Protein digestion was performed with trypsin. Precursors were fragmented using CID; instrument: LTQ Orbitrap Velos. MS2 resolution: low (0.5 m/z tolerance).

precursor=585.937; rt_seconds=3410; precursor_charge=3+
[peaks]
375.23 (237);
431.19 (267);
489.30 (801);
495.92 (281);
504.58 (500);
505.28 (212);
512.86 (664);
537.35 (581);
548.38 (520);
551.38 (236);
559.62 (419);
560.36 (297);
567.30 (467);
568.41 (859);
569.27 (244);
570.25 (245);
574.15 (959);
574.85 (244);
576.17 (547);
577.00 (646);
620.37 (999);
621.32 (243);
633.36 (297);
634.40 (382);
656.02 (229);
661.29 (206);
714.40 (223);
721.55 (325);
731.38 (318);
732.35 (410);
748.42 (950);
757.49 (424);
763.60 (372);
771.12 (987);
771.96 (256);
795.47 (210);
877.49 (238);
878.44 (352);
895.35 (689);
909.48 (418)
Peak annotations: 620.37 y5+, 748.42 y6+, 489.30 y4+, 895.35 b8+, 512.86 y8++, 548.38 y9++, 732.35 b7+, 634.40 b11++, 763.60 y13++, 495.92 b9-H2O++, 431.19 y7++, 621.32 y5+ 13C, 375.23 y3+, 656.02 y11++, 661.29 b6+
Best candidate: DN(+0.98)SQNTAYLQMNSLR
Certainty: 40%
Other possibilities: DNSQN(+0.98)TAYLQMNSLR (35%); DNSQ(+0.98)NTAYLQMNSLR (15%)
The doubt is over which residue is modified.
Neutral mass: 1754.789 Da